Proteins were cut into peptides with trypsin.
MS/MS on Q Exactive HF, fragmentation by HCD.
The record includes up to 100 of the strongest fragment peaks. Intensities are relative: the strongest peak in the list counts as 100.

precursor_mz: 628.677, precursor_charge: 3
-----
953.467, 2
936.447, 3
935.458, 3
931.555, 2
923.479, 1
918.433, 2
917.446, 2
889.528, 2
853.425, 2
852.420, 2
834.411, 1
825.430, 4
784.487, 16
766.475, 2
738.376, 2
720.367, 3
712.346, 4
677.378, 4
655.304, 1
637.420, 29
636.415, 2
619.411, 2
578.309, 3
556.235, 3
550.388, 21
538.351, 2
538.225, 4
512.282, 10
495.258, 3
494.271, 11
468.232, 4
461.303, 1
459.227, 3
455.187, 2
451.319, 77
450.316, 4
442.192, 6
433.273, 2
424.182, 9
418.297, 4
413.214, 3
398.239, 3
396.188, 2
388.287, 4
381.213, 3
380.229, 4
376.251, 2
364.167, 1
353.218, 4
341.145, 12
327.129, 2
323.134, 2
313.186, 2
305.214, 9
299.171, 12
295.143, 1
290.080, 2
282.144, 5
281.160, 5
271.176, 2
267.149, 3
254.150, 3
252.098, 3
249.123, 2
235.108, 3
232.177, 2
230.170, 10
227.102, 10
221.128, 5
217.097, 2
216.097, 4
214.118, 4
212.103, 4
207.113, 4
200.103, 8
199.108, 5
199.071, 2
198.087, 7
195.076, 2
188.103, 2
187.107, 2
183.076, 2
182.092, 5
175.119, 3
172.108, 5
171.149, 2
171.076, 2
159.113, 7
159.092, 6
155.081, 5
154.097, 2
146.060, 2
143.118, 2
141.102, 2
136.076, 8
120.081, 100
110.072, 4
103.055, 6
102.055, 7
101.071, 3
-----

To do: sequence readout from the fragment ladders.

The precursor appears at m/z 628.677 with charge 3+; its neutral mass is 1883.009 Da.

The y series goes from the C-terminus, and its starting value is water plus a proton (19.018):
y1 451.319: +432.301 = K(+304.21)
y2 550.388: +99.069 = V
y3 637.420: +87.032 = S
y4 784.487: +147.067 = F
y5 931.555: +147.068 = F
Between the last y ion and the whole peptide (MH+): 952.46 = an unread stretch

b ions: N-terminus first, starting mass one proton (1.007):
b2 200.103: +199.096 = tentatively A + Q, order unknown
b3 299.171: +99.068 = V
b4 398.239: +99.068 = V
b5 512.282: +114.043 = N
b7 738.376: +226.094 = tentatively E + P, order unknown
b8 852.420: +114.044 = N
b9 953.467: +101.047 = T

These singly charged ions give only part of the sequence: [199.096]VVN[226.094]NTFFSVK(tmtpro).

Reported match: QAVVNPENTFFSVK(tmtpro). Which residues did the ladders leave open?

Gap 199.096 -> QA (199.096)
Gap 226.094 -> PE (226.095)
Calculated mass 1883.011 Da; observed 1883.009 Da.

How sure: 99%
Peak labels:
  120.081 Imm-F
  451.319 y1
  637.420 y3
  550.388 y2
  784.487 y4
  341.145 int NPE
  299.171 b3
  494.271 b5-H2O
  512.282 b5
  227.102 int PE
  305.214 whole tag
  200.103 b2
  159.113 int SV-CO
  198.087 int NT-H2O
  102.055 Imm-E
  442.192 int PENT
  282.144 b3-NH3
  172.108 a2
  221.128 int TF-CO
  199.108 int PE-CO
  182.092 b2-H2O
  281.160 b3-H2O
  214.118 int VN
  212.103 int NP
  216.097 int NT
  207.113 int FS-CO
  380.229 b4-H2O
  381.213 b4-NH3
  398.239 b4
  495.258 b5-NH3
  720.367 b7-H2O
  936.447 b9-NH3
  101.071 a1
  935.458 b9-H2O
  267.149 int FF-CO
  235.108 int FS
  738.376 b7
  455.187 int NPEN
  766.475 y4-H2O
  187.107 int SV
  313.186 int VVN
  183.076 b2-NH3
  217.097 int FS-H2O
  323.134 int NPE-H2O
  953.467 b9
  249.123 int TF
  619.411 y3-H2O
  188.103 int NT-CO
  271.176 a3
  396.188 int TFF
  852.420 b8
  931.555 y5
  295.143 int FF
  834.411 b8-H2O